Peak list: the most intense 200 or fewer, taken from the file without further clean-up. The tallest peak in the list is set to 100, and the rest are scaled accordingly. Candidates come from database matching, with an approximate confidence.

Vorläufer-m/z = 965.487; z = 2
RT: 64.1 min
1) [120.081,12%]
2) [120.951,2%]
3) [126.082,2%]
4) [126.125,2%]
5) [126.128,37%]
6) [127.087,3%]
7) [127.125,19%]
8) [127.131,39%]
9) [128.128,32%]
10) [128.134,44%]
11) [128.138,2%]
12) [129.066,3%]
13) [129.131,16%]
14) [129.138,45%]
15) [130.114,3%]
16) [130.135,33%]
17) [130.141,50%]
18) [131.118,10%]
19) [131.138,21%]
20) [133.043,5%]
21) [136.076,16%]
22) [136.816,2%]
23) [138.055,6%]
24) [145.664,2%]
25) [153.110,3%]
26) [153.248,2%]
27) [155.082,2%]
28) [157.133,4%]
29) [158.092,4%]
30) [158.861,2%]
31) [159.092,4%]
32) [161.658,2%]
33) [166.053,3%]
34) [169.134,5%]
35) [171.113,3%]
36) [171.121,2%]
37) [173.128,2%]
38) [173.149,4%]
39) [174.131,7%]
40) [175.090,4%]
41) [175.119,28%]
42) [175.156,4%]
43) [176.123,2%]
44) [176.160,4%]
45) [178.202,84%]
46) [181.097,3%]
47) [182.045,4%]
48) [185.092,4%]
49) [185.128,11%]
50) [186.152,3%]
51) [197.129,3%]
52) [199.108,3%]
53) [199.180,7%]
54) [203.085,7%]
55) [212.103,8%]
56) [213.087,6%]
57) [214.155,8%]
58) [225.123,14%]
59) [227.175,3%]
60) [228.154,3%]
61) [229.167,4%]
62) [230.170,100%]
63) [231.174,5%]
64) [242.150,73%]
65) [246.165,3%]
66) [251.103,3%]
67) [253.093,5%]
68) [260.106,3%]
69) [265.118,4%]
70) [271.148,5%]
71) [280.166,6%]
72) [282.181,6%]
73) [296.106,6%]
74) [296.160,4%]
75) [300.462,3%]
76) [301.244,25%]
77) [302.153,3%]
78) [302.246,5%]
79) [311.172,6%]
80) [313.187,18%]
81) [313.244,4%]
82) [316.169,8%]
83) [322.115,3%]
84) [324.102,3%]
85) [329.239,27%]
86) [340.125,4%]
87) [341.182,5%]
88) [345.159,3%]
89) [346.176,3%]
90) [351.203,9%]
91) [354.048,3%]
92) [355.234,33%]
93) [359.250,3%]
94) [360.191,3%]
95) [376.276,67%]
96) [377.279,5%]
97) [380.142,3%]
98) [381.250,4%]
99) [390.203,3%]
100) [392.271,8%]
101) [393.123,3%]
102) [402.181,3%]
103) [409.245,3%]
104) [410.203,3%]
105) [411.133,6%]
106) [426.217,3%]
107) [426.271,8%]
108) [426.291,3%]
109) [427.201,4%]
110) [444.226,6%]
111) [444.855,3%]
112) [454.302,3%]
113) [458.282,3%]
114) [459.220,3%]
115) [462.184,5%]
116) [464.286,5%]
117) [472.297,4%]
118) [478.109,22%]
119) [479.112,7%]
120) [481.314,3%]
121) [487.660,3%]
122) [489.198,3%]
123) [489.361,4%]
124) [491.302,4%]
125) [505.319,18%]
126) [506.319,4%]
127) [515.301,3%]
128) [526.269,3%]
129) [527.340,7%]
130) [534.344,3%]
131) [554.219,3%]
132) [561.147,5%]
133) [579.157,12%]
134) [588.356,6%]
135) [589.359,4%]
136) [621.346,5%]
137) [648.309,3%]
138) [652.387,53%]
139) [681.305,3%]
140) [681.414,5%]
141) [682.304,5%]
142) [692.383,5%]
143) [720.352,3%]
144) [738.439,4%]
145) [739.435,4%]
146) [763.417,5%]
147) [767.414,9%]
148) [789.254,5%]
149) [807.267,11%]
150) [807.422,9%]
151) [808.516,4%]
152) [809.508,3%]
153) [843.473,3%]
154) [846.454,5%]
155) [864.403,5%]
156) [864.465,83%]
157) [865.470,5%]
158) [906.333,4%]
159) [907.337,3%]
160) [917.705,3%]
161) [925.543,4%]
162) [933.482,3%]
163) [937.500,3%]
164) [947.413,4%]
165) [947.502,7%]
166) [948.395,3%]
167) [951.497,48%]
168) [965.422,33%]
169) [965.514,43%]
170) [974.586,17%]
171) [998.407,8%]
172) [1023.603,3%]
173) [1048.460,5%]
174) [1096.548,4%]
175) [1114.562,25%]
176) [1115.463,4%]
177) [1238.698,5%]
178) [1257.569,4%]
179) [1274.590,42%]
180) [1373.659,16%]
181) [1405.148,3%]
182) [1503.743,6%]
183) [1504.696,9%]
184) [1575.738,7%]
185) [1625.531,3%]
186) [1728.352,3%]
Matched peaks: 376.276 y1, 505.319 y2, 652.387 y3, 767.414 y4, 864.465 y5, 951.497 y6, 1114.562 y7, 1274.590 y8, 1373.659 y9, 1504.696 y10, 1575.738 y11, 242.150 b2, 355.234 b3, 426.271 b4, 359.250 y1-NH3, 846.454 y5-H2O, 933.482 y6-H2O, 1096.548 y7-H2O, 1257.569 y8-NH3, 225.123 b2-NH3, 409.245 b4-NH3, 214.155 a2, 157.133 internal-LA-CO, 175.090 internal-AM-CO, 185.092 internal-SP, 185.128 internal-LA, 203.085 internal-AM, 213.087 internal-PD, 251.103 internal-YS, 260.106 internal-VC[Carbamidomethyl], 296.106 internal-C[Carbamidomethyl]Y-CO, 302.153 internal-AMV, 313.187 internal-QLA, 316.169 internal-LAM, 324.102 internal-C[Carbamidomethyl]Y, 393.123 internal-C[Carbamidomethyl]YS-H2O, 411.133 internal-C[Carbamidomethyl]YS, 444.226 internal-QLAM, 462.184 internal-AMVC[Carbamidomethyl], 489.198 internal-PDFE, 120.081 F immonium, 133.043 C(cam) immonium, 136.076 Y immonium, 230.170 cleaved tag, 126.125 reporter, 126.128 reporter, 127.125 reporter, 127.131 reporter, 128.128 reporter, 128.134 reporter, 128.138 reporter, 129.131 reporter, 129.138 reporter, 130.135 reporter, 130.141 reporter, 131.138 reporter, 231.174 cleaved tag 13C, 377.279 y1 13C, 506.319 y2 13C, 865.470 y5 13C
Candidate: IQLAMVC[Carbamidomethyl]YSPDFEK[TMT6plex]
Assignment confidence: very strong
Other contenders: n/a
Modified residues: carbamidomethylation on C7 and a TMT 6/10/11-plex tag on K14; Theoretical neutral mass: 1928.9579 Da; Bond coverage: 12 of 13; Taxon: Mus musculus; Stretches of unproven order: I1-Q2

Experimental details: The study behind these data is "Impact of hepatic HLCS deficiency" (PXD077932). Sample species: Mus musculus. Sample details: run type: fraction series; material: liver; genotype: Hlcs floxed; time: 24 h fasted; tmt mix: eGFP-injected control and iCre-injected Hlcs liver knockout; fraction: 3. The digestion used trypsin. Instrument: Orbitrap Fusion Lumos (fragmentation by HCD).